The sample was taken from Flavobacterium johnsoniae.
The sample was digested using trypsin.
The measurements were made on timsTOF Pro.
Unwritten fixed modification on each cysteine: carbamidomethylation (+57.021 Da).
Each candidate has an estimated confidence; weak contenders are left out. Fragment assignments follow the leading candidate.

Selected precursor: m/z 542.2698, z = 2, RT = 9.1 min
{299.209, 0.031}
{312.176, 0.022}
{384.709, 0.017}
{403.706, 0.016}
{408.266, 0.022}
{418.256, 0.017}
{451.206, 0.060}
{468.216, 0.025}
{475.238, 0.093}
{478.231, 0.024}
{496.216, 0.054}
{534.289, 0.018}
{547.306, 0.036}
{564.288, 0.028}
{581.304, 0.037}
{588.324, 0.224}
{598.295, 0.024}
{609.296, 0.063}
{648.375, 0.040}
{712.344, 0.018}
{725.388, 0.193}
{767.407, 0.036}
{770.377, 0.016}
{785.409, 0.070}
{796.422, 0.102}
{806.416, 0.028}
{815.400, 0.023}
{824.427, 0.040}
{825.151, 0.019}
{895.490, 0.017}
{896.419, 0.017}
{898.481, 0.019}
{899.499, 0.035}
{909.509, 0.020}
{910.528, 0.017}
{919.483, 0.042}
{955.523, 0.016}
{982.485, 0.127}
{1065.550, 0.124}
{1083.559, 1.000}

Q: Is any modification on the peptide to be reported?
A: No modification to report.

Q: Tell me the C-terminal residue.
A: R = arginine.

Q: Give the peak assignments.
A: 312.176 (y2 +HR), 475.238 (y3 +Y), 588.324 (y4 +L), 725.388 (y5 +H), 796.422 (y6 +A), 982.485 (y8 +GE), 496.216 (b5), 609.296 (b6 +L), 468.216 (a5), 581.304 (a6)

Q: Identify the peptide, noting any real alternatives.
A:
#1 TGEAHLYHR	near certain

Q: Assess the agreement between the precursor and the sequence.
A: The computed m/z is 542.2701; the error is therefore -0.6 ppm.

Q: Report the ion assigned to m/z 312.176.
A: m/z 312.176, ion y2, the last 2 residues (HR), charge 1+.